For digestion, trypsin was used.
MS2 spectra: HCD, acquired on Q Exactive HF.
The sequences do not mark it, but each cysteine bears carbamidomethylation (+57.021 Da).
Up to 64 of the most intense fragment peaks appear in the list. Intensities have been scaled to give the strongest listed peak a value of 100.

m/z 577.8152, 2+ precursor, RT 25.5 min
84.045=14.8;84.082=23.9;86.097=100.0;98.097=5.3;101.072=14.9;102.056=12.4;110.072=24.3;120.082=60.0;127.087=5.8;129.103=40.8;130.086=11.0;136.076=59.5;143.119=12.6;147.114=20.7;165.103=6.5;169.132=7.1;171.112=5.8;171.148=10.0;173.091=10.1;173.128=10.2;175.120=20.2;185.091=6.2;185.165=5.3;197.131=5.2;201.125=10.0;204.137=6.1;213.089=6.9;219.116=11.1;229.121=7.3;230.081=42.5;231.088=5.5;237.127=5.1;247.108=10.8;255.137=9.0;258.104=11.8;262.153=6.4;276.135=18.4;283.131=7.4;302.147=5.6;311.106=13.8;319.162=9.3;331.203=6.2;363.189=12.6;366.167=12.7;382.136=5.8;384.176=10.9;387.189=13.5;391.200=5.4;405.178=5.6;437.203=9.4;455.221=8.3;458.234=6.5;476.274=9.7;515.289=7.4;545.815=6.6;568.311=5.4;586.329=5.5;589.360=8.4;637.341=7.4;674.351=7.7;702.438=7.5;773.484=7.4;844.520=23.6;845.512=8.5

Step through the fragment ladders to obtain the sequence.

Given a precursor m/z of 577.8152 and a charge of 2+, the neutral mass equals 1153.616 Da.

y ions: C-terminus first, starting mass water plus a proton (19.018):
y1 147.114: +128.096 = K
y3 363.189: +216.075 = tentatively D + T, or E + S, order unknown
y4 476.274: +113.085 = L/I
y5 589.360: +113.086 = L/I
y6 702.438: +113.078 = L/I
y7 773.484: +71.046 = A
y8 844.520: +71.036 = A
Beyond the last y ion, up to the whole peptide (MH+): 310.10 = tentatively M(+15.99) + Y, order unknown

What the steps support is [310.10 Da]AALLL[216.075 Da]K; they leave the rest open. Leu and Ile weigh the same, so both are written L.

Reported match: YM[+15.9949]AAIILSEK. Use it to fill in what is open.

310.10 = YM[+15.9949] (calculated 310.099)
216.075 = SE (calculated 216.075)
Peptide mass: 1153.605 Da (calculated).

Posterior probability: 99%
Annotated peaks:
- y1, 147.11
- y3, 363.19
- y4, 476.27
- y5, 589.36
- y6, 702.44
- y7, 773.48
- y8, 844.52
- b2, 311.11
- y1-H2O, 129.10
- y1-NH3, 130.09
- b2-CH4SO, 247.11
- p-CH4SO^2, 545.82
- imm. E-H2O, 84.05
- imm. K-NH3, 84.08
- imm. L/I, 86.10
- imm. E, 102.06
- imm. Y, 136.08